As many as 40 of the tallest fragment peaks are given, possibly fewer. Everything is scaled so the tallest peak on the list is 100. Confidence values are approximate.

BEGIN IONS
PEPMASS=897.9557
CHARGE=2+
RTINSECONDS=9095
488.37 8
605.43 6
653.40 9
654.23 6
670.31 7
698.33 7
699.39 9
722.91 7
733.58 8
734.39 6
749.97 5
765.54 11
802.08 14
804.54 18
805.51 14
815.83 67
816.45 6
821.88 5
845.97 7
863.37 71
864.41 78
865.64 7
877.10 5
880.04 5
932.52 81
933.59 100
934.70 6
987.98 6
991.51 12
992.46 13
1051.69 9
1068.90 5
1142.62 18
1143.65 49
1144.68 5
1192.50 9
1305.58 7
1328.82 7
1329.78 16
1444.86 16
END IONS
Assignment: (tmtpro)-WLEAQPIGEDWF (prob. 0.80)
Labelled peaks:
b5: 932.52
y7: 863.37
b4: 804.54
b7: 1142.62
y8: 991.51
y5: 653.40
b3: 733.58
b9: 1328.82

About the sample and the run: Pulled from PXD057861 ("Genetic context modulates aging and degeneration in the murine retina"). In terms of species, the sample is from Mus musculus. Experimental condition: material: retina; mixed conditions: nine mouse strains at 4, 12 and 18 months, both sexes, plus pooled carrier channel. Peptides were generated by digestion with trypsin. Instrument: Orbitrap Eclipse (fragmentation by CID). Expect fragment mass errors of up to 0.5 m/z.